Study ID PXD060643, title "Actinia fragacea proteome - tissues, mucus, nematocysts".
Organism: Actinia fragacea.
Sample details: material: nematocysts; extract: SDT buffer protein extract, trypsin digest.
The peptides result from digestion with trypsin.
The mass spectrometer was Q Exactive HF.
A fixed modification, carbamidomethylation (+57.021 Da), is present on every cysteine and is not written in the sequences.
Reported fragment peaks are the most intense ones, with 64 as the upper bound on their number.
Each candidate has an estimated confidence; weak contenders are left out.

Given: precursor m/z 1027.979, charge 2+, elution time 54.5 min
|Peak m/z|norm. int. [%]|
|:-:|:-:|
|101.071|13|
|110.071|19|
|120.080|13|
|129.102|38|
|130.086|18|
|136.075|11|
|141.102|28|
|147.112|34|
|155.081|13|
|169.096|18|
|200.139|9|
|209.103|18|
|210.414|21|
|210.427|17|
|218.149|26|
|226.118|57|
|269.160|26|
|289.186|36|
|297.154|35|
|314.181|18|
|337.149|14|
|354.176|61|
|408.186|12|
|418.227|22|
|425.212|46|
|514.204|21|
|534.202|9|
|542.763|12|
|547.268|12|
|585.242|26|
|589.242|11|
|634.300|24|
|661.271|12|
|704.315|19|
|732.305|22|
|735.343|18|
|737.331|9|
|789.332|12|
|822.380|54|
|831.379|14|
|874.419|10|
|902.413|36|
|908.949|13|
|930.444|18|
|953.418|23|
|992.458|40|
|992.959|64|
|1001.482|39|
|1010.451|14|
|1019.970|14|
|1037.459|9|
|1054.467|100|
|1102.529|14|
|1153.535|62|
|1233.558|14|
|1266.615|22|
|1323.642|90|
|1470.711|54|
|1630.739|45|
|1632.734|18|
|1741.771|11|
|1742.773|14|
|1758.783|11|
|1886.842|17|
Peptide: APGAQCFGLVTMSTSEEAAK [0.99]
Mods: only the fixed ones
Molecular formula: C86H139N23O31S2
Matched intensity: 84%
Backbone bonds with an ion: 19 of 19
Precursor neutral mass: 2053.943 Da
Order not shown by the fragments: none
Peak annotations:
y1	147.112
y2	218.149
y3	289.186
y4	418.227
y5	547.268
y6	634.300
y7	735.343
y8	822.380
y9	953.418
y10	1054.467
y11	1153.535
y12	1266.615
y13	1323.642
y14	1470.711
y15	1630.739
y16	1758.783
y18	1886.842
y19(2+)	992.458
b2	169.096
b3	226.118
b4	297.154
b5	425.212
b6	585.242
b7	732.305
b8	789.332
b9	902.413
b10	1001.482
b11	1102.529
y1-18	129.102
y1-17	130.086
y2-18	200.139
y16-17	1741.771
b5-17	408.186
a2	141.102
a4	269.160
a7	704.315
a9	874.419
int PG	155.081
int PGAQ	354.176
int PGAQC	514.204
int PGAQCF	661.271
imm. Q	101.071
imm. F	120.080
y19(2+)+i	992.959
y16-17+i	1742.773